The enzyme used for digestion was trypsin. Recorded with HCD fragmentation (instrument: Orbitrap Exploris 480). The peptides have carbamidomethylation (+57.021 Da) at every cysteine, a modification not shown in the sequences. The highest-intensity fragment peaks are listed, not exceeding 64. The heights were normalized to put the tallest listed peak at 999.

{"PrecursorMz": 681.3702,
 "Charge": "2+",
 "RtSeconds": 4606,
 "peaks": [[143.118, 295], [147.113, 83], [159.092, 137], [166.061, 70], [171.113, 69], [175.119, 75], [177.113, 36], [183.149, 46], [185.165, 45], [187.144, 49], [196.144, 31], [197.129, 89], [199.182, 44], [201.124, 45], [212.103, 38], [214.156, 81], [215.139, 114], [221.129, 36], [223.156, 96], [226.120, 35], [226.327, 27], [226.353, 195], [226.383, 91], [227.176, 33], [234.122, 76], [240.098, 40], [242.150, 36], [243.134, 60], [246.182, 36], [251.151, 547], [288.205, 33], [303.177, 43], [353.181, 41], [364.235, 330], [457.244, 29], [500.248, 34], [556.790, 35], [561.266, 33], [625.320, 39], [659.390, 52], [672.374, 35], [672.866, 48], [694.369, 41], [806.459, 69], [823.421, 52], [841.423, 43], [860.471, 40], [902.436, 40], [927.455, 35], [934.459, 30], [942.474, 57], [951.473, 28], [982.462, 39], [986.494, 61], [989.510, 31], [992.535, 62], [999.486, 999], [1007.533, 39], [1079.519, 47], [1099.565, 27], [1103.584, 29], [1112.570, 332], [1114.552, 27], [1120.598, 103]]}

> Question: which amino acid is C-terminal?
Lysine, i.e. K.

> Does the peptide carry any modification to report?
None to report.

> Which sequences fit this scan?
  QIQWFWQVVK	99%

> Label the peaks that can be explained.
y1	147.113
y2	246.182
y5	659.390
y6	806.459
y7	992.535
y8	1120.598
b2	242.150
b3-NH3	353.181
b7-H2O	999.486
a2	214.156
precursor-H2O(2+)	672.374
precursor-NH3(2+)	672.866
imm. W	159.092